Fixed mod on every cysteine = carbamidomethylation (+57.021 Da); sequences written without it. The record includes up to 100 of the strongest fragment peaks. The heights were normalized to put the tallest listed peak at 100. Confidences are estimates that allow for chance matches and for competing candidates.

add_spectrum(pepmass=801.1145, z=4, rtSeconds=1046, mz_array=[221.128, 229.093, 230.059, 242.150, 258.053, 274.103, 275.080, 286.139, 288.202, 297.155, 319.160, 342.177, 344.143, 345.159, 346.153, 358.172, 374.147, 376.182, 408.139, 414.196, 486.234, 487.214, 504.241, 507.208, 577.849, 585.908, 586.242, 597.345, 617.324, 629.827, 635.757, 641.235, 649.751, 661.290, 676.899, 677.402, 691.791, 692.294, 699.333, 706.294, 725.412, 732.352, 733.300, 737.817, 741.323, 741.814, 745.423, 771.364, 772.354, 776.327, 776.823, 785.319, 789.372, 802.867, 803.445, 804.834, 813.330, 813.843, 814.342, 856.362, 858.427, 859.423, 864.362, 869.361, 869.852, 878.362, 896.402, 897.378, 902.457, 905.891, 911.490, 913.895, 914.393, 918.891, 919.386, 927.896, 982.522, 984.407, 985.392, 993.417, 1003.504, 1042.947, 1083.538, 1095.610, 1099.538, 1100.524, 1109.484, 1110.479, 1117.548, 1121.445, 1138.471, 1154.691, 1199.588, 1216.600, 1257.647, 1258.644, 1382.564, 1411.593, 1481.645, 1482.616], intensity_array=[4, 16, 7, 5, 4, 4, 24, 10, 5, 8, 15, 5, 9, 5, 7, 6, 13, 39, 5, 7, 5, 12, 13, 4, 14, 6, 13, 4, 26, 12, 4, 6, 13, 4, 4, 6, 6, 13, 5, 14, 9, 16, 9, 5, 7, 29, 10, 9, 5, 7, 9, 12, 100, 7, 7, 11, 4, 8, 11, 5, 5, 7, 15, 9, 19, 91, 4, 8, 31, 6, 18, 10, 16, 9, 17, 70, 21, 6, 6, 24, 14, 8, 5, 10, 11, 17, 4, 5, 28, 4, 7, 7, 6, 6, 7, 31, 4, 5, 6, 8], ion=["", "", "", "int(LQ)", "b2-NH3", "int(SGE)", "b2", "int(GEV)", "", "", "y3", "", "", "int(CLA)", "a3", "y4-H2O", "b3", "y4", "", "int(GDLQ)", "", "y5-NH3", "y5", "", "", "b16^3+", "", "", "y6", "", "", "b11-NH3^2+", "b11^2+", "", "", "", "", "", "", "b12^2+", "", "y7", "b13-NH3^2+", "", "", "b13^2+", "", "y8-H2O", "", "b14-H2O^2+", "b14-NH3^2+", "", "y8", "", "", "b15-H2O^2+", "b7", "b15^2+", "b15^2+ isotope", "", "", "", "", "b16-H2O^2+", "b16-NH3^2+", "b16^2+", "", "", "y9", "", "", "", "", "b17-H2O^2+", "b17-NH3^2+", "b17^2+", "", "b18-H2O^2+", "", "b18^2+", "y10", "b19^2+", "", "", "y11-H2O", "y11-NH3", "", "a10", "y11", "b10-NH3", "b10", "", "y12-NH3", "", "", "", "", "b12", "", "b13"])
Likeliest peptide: CNVSNTHTSHCLASGEVMVNTLGDLQGN[+0.9840]GK
Confidence in the match: 95%
PTMs: deamidation on N28 | Theoretical neutral mass: 3200.4285 Da | Explained intensity: 66% | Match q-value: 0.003 | Source protein: Selenium-binding protein 2 (Selenbp2, Q63836) | Location: 131-160 | Organism: Mus musculus | Precursor neutral mass: 3200.429 Da

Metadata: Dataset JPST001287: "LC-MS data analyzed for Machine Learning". The sample originates from Mus musculus. Sample details: strain: C57BL/6; material: liver; health: healthy adult male; extract: tryptic and Lys-C peptides. Cleavage enzyme: trypsin. For these measurements the instrument was Q Exactive.